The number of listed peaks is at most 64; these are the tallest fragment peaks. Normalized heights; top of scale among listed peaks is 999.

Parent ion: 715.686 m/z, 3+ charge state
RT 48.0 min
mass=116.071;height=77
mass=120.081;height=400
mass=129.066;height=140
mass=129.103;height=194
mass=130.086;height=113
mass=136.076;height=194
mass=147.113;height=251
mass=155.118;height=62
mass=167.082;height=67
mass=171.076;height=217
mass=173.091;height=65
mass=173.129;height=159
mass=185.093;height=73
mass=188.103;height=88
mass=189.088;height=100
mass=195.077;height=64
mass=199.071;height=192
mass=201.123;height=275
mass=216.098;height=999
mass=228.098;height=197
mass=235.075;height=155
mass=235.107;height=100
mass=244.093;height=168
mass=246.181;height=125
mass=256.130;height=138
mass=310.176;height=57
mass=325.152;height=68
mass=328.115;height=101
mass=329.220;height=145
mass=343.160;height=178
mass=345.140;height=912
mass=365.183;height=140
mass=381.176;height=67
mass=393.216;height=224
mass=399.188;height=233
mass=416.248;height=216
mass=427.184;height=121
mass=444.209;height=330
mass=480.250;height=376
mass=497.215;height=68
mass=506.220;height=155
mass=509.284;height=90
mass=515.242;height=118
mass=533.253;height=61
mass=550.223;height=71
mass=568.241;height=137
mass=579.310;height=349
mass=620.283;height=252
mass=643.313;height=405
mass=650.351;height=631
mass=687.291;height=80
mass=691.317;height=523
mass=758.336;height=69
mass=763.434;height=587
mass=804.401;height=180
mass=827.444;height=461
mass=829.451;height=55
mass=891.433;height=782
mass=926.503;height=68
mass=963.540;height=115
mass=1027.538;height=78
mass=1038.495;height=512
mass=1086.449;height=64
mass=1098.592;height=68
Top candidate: TNEVAGDGTTTATVLAYSM(ox)VK
Chance of being right: 99%
Modifications: oxidation on M19; Formula: C90H149N23O35S; Monoisotopic mass: 2144.0307 Da; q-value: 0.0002; Protein match: Chaperonin GroEL (groEL, S5ZQ70); Residues: 80-100; Precursor neutral mass: 2144.036 Da; Stretches of unproven order: T1-N2, G6-D7, G8-T11, L15-A16
Annotation:
* 129.103 = y1-H2O+
* 130.086 = y1-NH3+
* 136.076 = immonium Y
* 147.113 = y1+
* 188.103 = a2+
* 199.071 = b2-NH3+
* 216.098 = b2+
* 244.093 = internal-AGD
* 246.181 = y2+
* 325.152 = internal-NEV-H2O
* 328.115 = b3-NH3+
* 329.220 = y3-CH4SO+
* 343.160 = internal-NEV
* 345.140 = b3+
* 393.216 = y3+
* 416.248 = y4-CH4SO+
* 427.184 = b4-NH3+
* 444.209 = b4+
* 480.250 = y4+
* 515.242 = b5+
* 579.310 = y5-CH4SO+
* 643.313 = y5+
* 650.351 = y6-CH4SO+
* 687.291 = b7+
* 763.434 = y7-CH4SO+
* 827.444 = y7+
* 926.503 = y8+
* 1027.538 = y9+
* 1098.592 = y10+
Apparently also in the isolation window: STGFFSIASTC(cam)PR/2 at m/z 715.84, with b2+ 189.088, y4+ 533.253, y5+ 620.283, y6+ 691.317, y7+ 804.401, y8+ 891.433

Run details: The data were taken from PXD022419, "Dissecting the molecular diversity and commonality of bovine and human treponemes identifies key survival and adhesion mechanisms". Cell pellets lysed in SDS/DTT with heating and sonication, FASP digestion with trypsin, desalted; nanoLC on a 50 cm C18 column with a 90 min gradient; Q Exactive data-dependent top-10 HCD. Sample details: organism: Treponema pedis; material: cell pellet. Peptides were generated by digestion with trypsin. The data come from Q Exactive.